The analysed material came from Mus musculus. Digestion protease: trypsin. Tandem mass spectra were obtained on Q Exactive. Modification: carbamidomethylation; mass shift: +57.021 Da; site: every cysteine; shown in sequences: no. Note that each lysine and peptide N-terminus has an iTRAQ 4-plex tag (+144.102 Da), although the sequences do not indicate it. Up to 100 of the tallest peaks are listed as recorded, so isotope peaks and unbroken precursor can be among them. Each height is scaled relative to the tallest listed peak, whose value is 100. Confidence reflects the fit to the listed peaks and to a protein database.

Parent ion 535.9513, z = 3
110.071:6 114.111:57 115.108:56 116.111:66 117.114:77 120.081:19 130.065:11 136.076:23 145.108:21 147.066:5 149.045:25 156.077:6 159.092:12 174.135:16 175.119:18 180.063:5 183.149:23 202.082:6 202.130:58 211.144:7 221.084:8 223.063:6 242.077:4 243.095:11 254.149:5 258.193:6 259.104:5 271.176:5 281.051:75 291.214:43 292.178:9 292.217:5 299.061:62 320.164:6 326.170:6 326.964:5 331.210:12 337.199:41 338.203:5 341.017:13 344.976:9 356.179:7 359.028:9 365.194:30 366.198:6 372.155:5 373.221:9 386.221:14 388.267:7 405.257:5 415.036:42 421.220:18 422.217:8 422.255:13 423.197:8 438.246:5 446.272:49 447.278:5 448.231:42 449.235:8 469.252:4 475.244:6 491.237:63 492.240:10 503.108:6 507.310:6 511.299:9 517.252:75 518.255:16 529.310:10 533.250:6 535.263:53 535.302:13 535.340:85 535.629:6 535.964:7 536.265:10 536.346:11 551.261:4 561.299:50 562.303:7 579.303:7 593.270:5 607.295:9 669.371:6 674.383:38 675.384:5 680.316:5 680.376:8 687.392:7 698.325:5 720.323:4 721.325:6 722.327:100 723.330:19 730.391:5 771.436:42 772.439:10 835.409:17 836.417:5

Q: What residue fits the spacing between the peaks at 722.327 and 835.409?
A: The residue matching the gap of 113.082 is leucine or isoleucine (L/I), residue mass 113.084.

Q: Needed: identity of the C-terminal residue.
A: Arginine, R.

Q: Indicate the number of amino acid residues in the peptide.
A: 12 amino acid residues.

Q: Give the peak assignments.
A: 722.33 is b(4), 117.11 is reporter ion, 116.11 is reporter ion, 114.11 is reporter ion, 115.11 is reporter ion, 561.30 is y(5), 446.27 is y(4), 771.44 is y(7), 674.38 is y(6), 145.11 is intact tag, 723.33 is b(4) 13C, 120.08 is imm. F, 175.12 is y(1), 421.22 is b(2), 835.41 is b(5), 386.22 is y(7)²⁺, 159.09 is imm. W, 772.44 is y(7) 13C, 292.18 is b(1), 607.30 is b(3), 562.30 is y(5) 13C, 579.30 is a(3), 326.17 is int. DLP, 675.38 is y(6) 13C, 271.18 is y(2)-NH3, 836.42 is b(5) 13C, 447.28 is y(4) 13C

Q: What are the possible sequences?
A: FEWDLPLDGTLR
Reliability: firm

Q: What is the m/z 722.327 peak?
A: m/z 722.327 is due to b(4), that is, the first 4 residues (FEWD), charge 1+.